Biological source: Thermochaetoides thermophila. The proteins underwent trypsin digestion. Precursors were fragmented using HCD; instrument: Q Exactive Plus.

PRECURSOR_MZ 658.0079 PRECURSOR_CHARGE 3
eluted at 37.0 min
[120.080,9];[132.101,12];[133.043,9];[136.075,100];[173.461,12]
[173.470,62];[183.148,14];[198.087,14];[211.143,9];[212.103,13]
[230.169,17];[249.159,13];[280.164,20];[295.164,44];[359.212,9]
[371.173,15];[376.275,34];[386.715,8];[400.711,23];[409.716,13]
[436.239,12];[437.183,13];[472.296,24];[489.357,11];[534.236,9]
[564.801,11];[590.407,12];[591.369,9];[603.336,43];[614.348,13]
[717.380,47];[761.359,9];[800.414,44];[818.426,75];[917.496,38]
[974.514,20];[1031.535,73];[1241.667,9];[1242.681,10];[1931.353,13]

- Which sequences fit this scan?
  [TMT6plex]-ELMNTVGGPLC[Carbamidomethyl]YIYI 99%

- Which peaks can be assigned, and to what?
  132.101 (y1); 133.043 (Imm-C(cam)); 136.075 (Imm-Y); 183.148 (internal PL-CO); 211.143 (internal PL); 212.103 (internal GGP); 230.169 (tag ion); 295.164 (y2); 359.212 (b1); 371.173 (internal PLC[Carbamidomethyl]); 437.183 (internal LC[Carbamidomethyl]Y); 472.296 (b2); 534.236 (internal PLC[Carbamidomethyl]Y); 603.336 (b3); 717.380 (b4); 800.414 (b5-H2O); 818.426 (b5); 917.496 (b6); 974.514 (b7); 1031.535 (b8); 1241.667 (b10); 1242.681 (b10 isotope)

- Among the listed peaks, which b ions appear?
  b1, b2, b3, b4, b5, b6, b7, b8 and b10.

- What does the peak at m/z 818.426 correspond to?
  m/z 818.426 is labelled b5, which refers to the first 5 residues (ELMNT), charge 1+.

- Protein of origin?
  Tyrosinase copper-binding domain-containing protein (CTHT_0018720, G0S2W4, Chaetomium thermophilum), residues 368 to 382.

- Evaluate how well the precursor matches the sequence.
  The calculated value is m/z 658.0089, and the resulting error is -1.5 ppm.